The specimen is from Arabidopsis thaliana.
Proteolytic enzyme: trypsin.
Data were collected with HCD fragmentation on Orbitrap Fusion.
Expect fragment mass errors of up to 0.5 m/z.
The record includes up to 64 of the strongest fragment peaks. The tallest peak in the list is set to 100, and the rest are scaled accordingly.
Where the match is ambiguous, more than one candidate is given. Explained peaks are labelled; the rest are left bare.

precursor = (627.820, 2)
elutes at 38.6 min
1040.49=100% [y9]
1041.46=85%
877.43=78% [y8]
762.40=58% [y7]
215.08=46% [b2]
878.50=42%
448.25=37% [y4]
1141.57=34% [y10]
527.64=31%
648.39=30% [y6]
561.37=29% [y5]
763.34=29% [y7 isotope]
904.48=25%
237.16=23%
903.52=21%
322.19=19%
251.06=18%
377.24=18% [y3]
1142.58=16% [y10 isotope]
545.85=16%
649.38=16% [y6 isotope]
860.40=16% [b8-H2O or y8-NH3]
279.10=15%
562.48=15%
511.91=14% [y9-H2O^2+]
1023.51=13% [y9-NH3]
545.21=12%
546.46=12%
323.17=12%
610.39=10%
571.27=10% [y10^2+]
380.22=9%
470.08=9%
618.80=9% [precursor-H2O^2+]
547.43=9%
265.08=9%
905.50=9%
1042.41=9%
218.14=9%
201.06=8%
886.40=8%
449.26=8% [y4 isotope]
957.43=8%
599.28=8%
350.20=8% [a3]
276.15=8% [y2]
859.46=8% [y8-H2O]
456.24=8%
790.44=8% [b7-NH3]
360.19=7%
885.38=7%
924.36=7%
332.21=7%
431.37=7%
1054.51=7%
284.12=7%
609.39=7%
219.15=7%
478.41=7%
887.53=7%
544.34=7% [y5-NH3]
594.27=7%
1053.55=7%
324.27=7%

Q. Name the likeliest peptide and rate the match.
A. LTYDNSLATTR
Estimated probability: 0.99

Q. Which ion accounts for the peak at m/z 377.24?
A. You are looking at y3 at m/z 377.24, which corresponds to the last 3 residues (TTR), charge 1+.